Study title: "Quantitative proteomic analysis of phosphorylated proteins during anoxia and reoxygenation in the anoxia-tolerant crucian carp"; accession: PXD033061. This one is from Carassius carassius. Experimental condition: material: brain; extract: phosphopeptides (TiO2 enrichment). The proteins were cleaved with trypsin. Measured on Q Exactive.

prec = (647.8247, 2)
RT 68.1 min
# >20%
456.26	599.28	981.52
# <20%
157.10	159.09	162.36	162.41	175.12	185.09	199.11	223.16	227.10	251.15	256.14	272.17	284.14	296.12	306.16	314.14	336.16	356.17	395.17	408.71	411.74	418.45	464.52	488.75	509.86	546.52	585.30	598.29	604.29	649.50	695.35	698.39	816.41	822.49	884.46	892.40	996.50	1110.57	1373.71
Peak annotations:
* 175.12 = y1
* 272.17 = y2
* 456.26 = y4
* 585.30 = y5
* 698.39 = y6
* 884.46 = y7
* 981.52 = y8
* 1110.57 = y9
* 185.09 = b2
* 314.14 = b3
* 296.12 = b3-H2O
* 157.10 = a2
* 199.11 = int(PE-CO)
* 227.10 = int(PE)
* 256.14 = int(PW-CO)
* 284.14 = int(PW)
* 159.09 = imm. W
Sequences that fit:
- SPEPWLEPSPR - very strong
Elemental formula: C59H87N15O18
Calculated monoisotopic mass: 1293.6354 Da
Explained intensity: 67%
Bond coverage: 8 of 10
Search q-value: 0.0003
Residues the ladder does not order: S1-P2, P8-S9